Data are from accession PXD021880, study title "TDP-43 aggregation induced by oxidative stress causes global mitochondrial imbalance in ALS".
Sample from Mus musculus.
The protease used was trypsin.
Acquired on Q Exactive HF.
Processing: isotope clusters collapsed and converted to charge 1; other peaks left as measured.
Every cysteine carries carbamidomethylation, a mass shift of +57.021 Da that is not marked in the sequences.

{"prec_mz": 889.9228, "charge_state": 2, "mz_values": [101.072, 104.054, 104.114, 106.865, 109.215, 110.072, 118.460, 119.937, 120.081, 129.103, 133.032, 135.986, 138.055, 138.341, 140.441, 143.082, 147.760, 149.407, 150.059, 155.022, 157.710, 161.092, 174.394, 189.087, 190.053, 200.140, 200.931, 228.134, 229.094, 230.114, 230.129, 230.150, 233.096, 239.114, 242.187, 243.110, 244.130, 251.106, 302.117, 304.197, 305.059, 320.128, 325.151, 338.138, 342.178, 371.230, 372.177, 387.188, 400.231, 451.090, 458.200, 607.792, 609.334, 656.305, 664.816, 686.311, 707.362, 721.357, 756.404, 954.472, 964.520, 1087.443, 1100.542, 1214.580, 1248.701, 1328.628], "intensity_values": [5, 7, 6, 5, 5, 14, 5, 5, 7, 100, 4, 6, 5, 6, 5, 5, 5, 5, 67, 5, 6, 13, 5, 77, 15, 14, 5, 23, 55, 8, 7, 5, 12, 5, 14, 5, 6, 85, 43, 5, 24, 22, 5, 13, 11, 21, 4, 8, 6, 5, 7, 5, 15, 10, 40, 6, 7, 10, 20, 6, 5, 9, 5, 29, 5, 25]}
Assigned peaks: {"y2": 251.106, "int. ST": 189.087, "y1": 150.059, "int. NN": 229.094, "b11++": 664.816, "b10": 1214.580, "b11": 1328.628, "int. NI": 228.134, "y3-H2O": 320.128, "b3": 371.230, "b6": 756.404, "b5": 609.334, "immonium H": 110.072, "b2": 242.187, "int. NI-CO": 200.140, "int. ST-CO": 161.092, "y3": 338.138, "y2-H2O": 233.096, "int. NNI": 342.178, "b12++": 721.357, "b11-NH3++": 656.305, "int. TQ": 230.114, "int. TQNN": 458.200, "immonium F": 120.081, "immonium M": 104.054, "b8-H2O": 954.472, "int. TH": 239.114, "b10++": 607.792, "b9": 1100.542, "immonium Q": 101.072, "int. QN": 243.110}
Best candidate: IKETHFDTQNNISTM
Match probability: 99%
Alternatives: none in contention
Chemical formula: C75H119N21O27S
Calculated monoisotopic mass: 1777.8305 Da
Precursor mass error: +0.3 ppm
Explained intensity: 65%
Species: Mus musculus
Observed mass: 1777.831 Da
Specificity: one end was not made by the enzyme
Order not fixed by the main ion series: I1-K2, T4-H5, D7-Q9